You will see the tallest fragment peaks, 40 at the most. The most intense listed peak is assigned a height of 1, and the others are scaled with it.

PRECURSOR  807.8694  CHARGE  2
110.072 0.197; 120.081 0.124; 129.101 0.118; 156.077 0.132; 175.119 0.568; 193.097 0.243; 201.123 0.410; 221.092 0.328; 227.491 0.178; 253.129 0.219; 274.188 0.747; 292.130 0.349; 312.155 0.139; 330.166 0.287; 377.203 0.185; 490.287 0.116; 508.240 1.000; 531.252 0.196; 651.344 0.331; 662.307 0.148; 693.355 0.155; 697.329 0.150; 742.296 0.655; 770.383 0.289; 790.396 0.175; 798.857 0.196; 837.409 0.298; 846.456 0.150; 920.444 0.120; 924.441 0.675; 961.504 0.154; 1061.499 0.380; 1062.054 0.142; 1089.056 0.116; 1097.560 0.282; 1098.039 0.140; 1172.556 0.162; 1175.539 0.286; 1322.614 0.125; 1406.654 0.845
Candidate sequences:
#1 GYAFNHSADFETVR with an M+1 precursor (90%)
Molecular formula: C72H100N20O23
Explained intensity: 52%
Order not fixed by the main ion series: G1-Y2, A8-D9, F10-T12
Marked peaks: 175.119 y1, 274.188 y2, 651.344 y5, 837.409 y7, 924.441 y8, 1061.499 y9, 531.252 y9(2+), 1175.539 y10, 1322.614 y11, 697.329 y12(2+), 221.092 b2, 292.130 b3, 193.097 a2, 798.857 precursor-NH3(2+), 201.123 int. TV, 312.155 int. ETV-H2O, 330.166 int. ETV, 110.072 immonium H, 120.081 immonium F

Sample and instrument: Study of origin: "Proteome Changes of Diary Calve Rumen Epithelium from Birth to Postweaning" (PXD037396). The sample originates from Bos taurus. The sample: strain: Holstein; material: rumen epithelium. Digestion enzyme: trypsin. Which instrument and fragmentation? Q Exactive HF and HCD.